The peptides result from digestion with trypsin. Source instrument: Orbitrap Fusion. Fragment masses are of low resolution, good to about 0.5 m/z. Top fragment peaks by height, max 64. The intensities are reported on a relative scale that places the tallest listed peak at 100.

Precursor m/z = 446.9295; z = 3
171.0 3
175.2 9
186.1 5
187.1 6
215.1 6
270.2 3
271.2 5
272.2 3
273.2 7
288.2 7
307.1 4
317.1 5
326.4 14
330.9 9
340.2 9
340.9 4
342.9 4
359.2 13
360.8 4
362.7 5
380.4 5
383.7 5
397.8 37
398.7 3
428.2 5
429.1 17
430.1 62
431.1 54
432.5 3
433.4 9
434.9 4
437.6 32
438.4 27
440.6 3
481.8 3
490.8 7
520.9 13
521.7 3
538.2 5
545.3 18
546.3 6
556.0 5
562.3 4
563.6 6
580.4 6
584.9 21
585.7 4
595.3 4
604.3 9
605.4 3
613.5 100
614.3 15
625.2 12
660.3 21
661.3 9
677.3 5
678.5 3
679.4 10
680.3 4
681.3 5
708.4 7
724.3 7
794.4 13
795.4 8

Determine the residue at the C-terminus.
R, arginine.

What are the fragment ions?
{"y1 +R": 175.2, "y2 +L": 288.2, "y3 +A": 359.2, "y5 +VS": 545.3, "y6 +D": 660.3, "y6^2": 330.9, "y10^2": 520.9, "y11^2 +K": 584.9, "y12^2 +G": 613.5, "b2 +IG": 171.0, "b6": 580.4, "b7 +V": 679.4, "b7^2": 340.2, "b8 +D": 794.4, "b8^2": 397.8, "b10^2 +VS": 490.8, "y4-H2O": 428.2, "y12-H2O^2": 604.3, "b6-H2O": 562.3, "y5 iso1": 546.3, "y6 iso1": 661.3, "b7 iso1": 680.3, "b8 iso1": 795.4}

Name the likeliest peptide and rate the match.
IGKPPSVDVSALR [99%]

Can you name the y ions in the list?
y1, y2, y3, y5, y6, y10, y11 and y12.

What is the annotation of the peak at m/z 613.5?
At m/z 613.5: y12^2, corresponding to the last 12 residues (GKPPSVDVSALR), charge 2+.

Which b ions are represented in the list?
b2, b6, b7, b8 and b10.

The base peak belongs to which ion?
The peak at m/z 613.5 belongs to y12^2, i.e. the last 12 residues (GKPPSVDVSALR), charge 2+.